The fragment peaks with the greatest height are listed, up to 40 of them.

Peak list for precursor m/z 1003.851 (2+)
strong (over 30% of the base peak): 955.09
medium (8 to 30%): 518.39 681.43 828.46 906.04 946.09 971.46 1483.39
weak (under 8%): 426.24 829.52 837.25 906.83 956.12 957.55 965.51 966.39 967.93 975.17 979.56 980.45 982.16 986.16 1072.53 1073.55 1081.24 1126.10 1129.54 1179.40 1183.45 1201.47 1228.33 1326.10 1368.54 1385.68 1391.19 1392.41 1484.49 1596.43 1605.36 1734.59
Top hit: GAS(ph)DIDS(ph)EDEFYDVER
Conf.: almost certain, 99%
Mods: phosphorylation on S3 and phosphorylation on S7
Elemental formula: C77H113N19O40P2
Explained intensity: 59%
Bond coverage: 7 of 15
Precursor neutral mass: 2005.687 Da
Residues whose order the peaks leave open: G1-D6, D13-R16
Annotated peaks:
518.39: y4
681.43: y5
828.46: y6
957.55: y7
1072.53: y8
1201.47: y9
1368.54: y10
1179.40: b10
1385.68: y11-H3PO4
426.24: b5-H3PO4
837.25: b8-H3PO4
1228.33: b11-H3PO4
1734.59: b15-H3PO4
955.09: parent-H3PO4^2
829.52: y6 iso1
1073.55: y8 iso1

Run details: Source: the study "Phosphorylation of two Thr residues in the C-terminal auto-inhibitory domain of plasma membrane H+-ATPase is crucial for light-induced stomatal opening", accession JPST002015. Biological source: Arabidopsis thaliana. Sample conditions: material: guard cell protoplasts; extract: phosphopeptides (HAMMOC enrichment). Enzymatic digestion was performed using trypsin. The spectra were recorded on LTQ Orbitrap. MS2 resolution: low (0.5 m/z tolerance).